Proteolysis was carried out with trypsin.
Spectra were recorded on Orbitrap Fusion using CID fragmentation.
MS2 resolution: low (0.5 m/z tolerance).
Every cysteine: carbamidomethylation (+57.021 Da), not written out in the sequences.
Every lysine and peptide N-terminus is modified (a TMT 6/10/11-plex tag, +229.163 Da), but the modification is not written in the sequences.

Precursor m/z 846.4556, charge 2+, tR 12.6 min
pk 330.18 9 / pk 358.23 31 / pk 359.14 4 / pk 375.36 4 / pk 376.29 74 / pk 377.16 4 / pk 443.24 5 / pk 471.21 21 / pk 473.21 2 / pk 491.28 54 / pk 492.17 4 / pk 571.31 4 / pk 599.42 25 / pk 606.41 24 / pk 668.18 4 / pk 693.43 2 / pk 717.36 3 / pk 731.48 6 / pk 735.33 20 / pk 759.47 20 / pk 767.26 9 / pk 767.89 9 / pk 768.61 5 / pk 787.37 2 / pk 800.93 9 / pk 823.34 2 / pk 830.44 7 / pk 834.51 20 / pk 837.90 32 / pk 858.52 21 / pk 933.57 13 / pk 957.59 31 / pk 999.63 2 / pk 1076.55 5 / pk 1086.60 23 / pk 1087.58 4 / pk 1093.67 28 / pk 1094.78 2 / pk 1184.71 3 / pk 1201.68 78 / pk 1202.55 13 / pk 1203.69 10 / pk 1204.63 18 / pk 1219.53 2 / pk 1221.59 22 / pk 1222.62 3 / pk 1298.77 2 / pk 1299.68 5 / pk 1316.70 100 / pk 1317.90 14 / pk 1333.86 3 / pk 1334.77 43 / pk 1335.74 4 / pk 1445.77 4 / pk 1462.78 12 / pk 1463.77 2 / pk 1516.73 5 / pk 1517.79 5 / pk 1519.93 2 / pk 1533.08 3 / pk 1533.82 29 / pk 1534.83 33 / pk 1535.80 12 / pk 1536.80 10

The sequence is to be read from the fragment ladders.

At charge 2+, a precursor m/z of 846.4556 gives a neutral mass of 1690.897 Da.

y-ion ladder, read starting at the C-terminus, from H2O plus a proton (19.018):
y1 376.29: +357.27 = K(+229.16)
y2 491.28: +114.99 = D
y3 606.41: +115.13 = D
y4 735.33: +128.92 = E
y5 834.51: +99.18 = V
y6 933.57: +99.06 = V
y7 1093.67: +160.10 = C(+57.02)
y8 1221.59: +127.92 = Q
y9 1334.77: +113.18 = L/I
Between the last y ion and the whole peptide (MH+): 357.13 = Q with the terminal +229.16

The b series goes from the N-terminus, and its starting value is a proton (1.007):
b1 358.23: +357.22 = Q with the terminal +229.16
b2 471.21: +112.98 = L/I
b3 599.42: +128.21 = Q
b4 759.47: +160.05 = C(+57.02)
b5 858.52: +99.05 = V
b6 957.59: +99.07 = V
b7 1086.60: +129.01 = E
b8 1201.68: +115.08 = D
b9 1316.70: +115.02 = D
From the last b ion to the whole peptide (MH+, less water): 357.19 = K(+229.16)

For the matched peptide, QIQCVVEDDK, the calculated mass is 1690.897 Da. The masses do not tell L from I, so that choice is not read from the ladders.

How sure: secure
Marked peaks: 330.18 a1+, 358.23 b1+, 359.14 b1+ 13C, 376.29 y1+, 377.16 y1+ 13C, 443.24 a2+, 471.21 b2+, 491.28 y2+, 492.17 y2+ 13C, 571.31 a3+, 599.42 b3+, 606.41 y3+, 717.36 y4-H2O+, 731.48 a4+, 735.33 y4+, 759.47 b4+, 830.44 a5+, 834.51 y5+, 837.90 prec-H2O++, 858.52 b5+, 933.57 y6+, 957.59 b6+, 1076.55 y7-NH3+, 1086.60 b7+, 1087.58 b7+ 13C, 1093.67 y7+, 1094.78 y7+ 13C, 1184.71 b8-NH3+, 1201.68 b8+, 1202.55 b8+ 13C, 1204.63 y8-NH3+, 1221.59 y8+, 1222.62 y8+ 13C, 1298.77 b9-H2O+, 1299.68 b9-NH3+, 1316.70 b9+, 1334.77 y9+, 1335.74 y9+ 13C